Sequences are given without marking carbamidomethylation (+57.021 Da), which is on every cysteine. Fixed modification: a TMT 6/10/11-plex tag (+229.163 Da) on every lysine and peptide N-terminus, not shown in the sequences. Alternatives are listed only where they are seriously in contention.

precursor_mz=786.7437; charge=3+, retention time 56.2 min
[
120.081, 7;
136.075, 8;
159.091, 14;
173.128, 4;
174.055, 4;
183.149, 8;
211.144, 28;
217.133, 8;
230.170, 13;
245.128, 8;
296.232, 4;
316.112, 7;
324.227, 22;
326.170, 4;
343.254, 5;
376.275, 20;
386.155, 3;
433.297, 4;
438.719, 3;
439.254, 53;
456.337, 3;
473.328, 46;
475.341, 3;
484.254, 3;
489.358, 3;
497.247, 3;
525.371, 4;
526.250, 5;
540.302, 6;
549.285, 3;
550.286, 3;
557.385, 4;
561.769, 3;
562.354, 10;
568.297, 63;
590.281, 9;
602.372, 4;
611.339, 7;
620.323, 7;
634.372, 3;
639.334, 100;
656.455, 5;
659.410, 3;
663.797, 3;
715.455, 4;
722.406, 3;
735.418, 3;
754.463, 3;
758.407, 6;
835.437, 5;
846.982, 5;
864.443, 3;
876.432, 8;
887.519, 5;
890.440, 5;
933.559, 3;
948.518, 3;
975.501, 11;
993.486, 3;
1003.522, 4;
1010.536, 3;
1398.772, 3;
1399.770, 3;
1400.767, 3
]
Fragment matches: 376.275 y_1 +K | 473.328 y_2 +P | 602.372 y_3 +E | 715.455 y_4 +L | 933.559 y_6 +FA | 549.285 b_3 +GFD | 620.323 b_4 +A | 864.443 b_6 +PF | 993.486 b_7 +E | 120.081 F immonium | 230.170 whole tag
Peptide call: GFDAPFEEGM[+15.9949]VFALEPK
Probability correct: 99%
Close rivals: none
Formula: C104[13C]8H166N20[15N]2O31S | Theoretical neutral mass: 2357.2019 Da | Mass error: +3.1 ppm | Matched intensity: 19%

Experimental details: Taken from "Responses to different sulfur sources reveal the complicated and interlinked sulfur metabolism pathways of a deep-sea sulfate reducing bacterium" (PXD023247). The sample is from Oceanidesulfovibrio marinus. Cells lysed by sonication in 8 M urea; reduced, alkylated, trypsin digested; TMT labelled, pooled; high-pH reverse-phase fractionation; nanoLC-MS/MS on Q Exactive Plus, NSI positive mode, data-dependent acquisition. Experimental condition: run type: fraction series; strain: CS1; material: cells. Proteolysis was carried out with trypsin. Acquired on Q Exactive Plus with HCD.